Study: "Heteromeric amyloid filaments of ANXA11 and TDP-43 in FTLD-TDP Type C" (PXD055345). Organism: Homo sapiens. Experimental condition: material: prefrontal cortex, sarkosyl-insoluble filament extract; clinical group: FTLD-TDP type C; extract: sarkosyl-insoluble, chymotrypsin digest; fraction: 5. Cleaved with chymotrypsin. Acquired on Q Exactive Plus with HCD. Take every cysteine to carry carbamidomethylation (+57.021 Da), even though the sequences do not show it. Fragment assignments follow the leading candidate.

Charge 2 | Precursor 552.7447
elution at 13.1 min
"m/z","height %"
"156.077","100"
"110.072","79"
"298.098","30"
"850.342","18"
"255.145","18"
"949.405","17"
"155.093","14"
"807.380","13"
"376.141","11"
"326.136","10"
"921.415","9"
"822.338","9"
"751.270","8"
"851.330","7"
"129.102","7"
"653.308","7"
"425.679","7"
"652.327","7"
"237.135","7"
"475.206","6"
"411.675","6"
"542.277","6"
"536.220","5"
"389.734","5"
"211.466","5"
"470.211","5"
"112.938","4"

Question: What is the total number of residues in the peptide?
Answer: 9 residues in total.

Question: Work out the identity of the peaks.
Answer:
| m/z | ion |
|---|---|
| 156.077 | y1 +H |
| 255.145 | y2 +V |
| 542.277 | y5 +MGV |
| 807.380 | y7 +HQ |
| 298.098 | b2 +HC |
| 751.270 | b6 |
| 376.141 | b6²⁺ |
| 850.342 | b7 +V |
| 425.679 | b7²⁺ |
| 949.405 | b8 +V |
| 475.206 | b8²⁺ |
| 237.135 | y2-H2O |
| 653.308 | y6-NH3 |
| 921.415 | a8 |
| 110.072 | H immonium |

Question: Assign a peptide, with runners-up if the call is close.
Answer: HCHQMGVVH - 0.99

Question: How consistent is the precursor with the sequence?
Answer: Referenced to the computed m/z of 552.7449, the error is -0.4 ppm.

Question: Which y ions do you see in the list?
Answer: y1, y2, y5 and y7.

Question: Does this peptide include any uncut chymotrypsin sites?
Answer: Zero.

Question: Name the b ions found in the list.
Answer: b2, b6, b7 and b8.